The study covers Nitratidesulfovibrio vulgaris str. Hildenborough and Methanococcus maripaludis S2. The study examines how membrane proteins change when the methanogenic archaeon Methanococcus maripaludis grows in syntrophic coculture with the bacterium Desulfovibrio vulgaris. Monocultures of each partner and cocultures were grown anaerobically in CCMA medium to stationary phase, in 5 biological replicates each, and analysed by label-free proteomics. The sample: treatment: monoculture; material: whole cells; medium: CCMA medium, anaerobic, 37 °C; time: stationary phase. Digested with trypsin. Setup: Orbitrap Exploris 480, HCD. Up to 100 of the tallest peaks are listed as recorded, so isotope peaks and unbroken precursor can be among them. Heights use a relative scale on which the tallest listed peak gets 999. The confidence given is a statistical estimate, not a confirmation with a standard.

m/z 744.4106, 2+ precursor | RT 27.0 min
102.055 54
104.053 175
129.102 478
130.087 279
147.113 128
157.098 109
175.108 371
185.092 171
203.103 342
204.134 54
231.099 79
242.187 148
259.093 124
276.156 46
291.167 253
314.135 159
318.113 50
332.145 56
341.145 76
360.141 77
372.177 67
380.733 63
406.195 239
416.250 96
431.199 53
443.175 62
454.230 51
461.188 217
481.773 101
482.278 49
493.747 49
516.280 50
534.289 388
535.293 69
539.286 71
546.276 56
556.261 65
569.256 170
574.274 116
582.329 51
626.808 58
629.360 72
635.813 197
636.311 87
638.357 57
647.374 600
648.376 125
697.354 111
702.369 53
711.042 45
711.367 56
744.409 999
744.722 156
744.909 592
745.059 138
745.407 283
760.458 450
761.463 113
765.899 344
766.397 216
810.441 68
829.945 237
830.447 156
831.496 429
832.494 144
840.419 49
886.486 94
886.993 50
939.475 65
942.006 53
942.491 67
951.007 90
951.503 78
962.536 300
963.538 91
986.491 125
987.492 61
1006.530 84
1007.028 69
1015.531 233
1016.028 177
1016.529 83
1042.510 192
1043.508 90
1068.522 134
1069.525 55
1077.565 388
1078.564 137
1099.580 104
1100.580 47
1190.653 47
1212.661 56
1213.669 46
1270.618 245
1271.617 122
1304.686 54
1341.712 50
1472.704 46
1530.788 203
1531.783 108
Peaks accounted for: y1 147.113, y2 276.156, y7 831.496, y7²⁺ 416.250, b9 986.491, b9²⁺ 493.747, b10 1099.580, b11 1212.661, b12 1341.712, y1-H2O 129.102, y1-NH3 130.087, b8-NH3 840.419, p²⁺ 744.409, imm E 102.055, p²⁺+i 744.909, p²⁺+2i 745.407, y7+i 832.494, b9+i 987.492, b10+i 1100.580, b11+i 1213.669
Ranking:
1) SGRLNEVTEILEK (probable, 90%)
PTMs: none | Chemical formula: C63H110N18O23 | Mass error: +5.1 ppm | Cleavages seen: 5 of 12 | Protein: Acetohydroxyacid synthase small subunit Related (MMP0716, Q6LZB3) | Protein positions: 14-26
Apparently also in the isolation window: TTEELKPENIDMAIIKDSGK, 3+, precursor 744.72. Ions: b2 203.103, y2 204.134, y3 291.167, b3 332.145, y4 406.195, b4 461.188, y5 534.289, b5 574.274, y6 647.374, b6 702.369, y7 760.458, y9 962.536, b9 1042.510, y10 1077.565, y11 1190.653, b11 1270.618, y12 1304.686, b13 1472.704, y14 1530.788